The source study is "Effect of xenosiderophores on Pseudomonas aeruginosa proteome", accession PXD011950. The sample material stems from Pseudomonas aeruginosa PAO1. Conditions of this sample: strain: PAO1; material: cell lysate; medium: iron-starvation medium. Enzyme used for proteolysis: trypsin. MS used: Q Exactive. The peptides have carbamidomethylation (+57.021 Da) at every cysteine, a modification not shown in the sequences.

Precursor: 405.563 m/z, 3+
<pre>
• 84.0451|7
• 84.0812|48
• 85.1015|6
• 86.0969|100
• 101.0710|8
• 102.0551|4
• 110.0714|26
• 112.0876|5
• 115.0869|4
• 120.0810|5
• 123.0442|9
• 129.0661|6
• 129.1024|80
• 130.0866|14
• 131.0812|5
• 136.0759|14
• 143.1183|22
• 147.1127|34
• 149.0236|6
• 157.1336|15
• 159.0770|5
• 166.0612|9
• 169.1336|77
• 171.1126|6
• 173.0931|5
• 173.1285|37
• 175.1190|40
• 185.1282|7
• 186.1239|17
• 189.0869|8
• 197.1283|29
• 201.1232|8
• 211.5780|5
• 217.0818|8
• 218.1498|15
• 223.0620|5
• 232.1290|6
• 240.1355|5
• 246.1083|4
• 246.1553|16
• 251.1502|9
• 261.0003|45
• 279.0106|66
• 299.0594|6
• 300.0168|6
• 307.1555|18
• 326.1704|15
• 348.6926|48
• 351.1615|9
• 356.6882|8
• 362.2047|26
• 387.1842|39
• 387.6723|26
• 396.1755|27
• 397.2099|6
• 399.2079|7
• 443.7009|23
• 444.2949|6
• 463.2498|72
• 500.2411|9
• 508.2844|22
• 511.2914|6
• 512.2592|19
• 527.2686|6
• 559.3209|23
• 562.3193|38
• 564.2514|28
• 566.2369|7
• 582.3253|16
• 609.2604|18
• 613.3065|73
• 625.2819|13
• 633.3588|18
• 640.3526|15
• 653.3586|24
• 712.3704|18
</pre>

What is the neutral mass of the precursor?
Neutral mass = 3 × (m/z − 1.00728) = 1213.667 Da.

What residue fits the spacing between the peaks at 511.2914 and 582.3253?
It works out to 71.0339, which fits alanine (A) (residue mass 71.0371).

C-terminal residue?
Lysine, K.

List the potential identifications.
GKPVEAAVTGSAK
Assignment confidence: very strong, 99%

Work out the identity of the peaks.
y1 147.1127, y2 218.1498, y4 362.2047, y5 463.2498, y5++ 232.1290, y6 562.3193, y7 633.3588, b2 186.1239, b5 511.2914, b6 582.3253, b7 653.3586, y1-H2O 129.1024, y1-NH3 130.0866, y2-NH3 201.1232, y4-NH3++ 173.0931, imm. E-H2O 84.0451, imm. K-NH3 84.0812, imm. E 102.0551

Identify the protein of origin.
DUF4426 domain-containing protein (PA0388, Q9I6A7), residues 67 to 79.

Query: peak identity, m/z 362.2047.
The peak at m/z 362.2047 belongs to y4, i.e. the last 4 residues (GSAK), charge 1+.